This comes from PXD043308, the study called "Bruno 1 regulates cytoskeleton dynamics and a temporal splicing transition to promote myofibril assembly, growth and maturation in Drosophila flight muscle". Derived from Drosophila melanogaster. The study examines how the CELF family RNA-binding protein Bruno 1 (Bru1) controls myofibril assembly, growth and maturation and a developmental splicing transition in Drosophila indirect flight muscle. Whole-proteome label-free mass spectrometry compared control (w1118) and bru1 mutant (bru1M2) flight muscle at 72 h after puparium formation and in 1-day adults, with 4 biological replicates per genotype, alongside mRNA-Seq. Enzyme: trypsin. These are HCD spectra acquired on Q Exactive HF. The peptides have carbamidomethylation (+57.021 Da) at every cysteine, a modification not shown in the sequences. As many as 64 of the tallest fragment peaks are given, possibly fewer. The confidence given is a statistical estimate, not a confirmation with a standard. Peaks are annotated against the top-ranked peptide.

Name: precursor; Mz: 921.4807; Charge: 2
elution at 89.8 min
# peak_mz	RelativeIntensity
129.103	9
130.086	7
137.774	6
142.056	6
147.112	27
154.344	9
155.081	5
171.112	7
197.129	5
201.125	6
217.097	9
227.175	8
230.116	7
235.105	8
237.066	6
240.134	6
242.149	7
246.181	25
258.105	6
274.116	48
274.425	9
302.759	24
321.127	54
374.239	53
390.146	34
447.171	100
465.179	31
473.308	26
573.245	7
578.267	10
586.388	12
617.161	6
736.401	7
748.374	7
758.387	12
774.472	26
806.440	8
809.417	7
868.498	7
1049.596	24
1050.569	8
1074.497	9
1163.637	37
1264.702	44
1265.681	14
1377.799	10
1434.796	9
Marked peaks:
129.103 y1-H2O
130.086 y1-NH3
147.112 y1
171.112 internal-GL
201.125 internal-SL
246.181 y2
321.127 b2
374.239 y4
390.146 b3-H2O
447.171 b4-H2O
465.179 b4
473.308 y5
578.267 b5
586.388 y6
774.472 y8
1049.596 y10
1163.637 y11
1264.702 y12
1434.796 y14
Best hit: (ac)-MFSGLTNQFTSLVGAVK
Confidence: firm, 99%
Lower-ranked matches: none
Modified residues: acetylation on the N-terminus | Calculated monoisotopic mass: 1840.9393 Da | Taxon: Drosophila melanogaster | Order not fixed by the main ion series: M1-F2, Q8-F9, T10-S11, G14-A15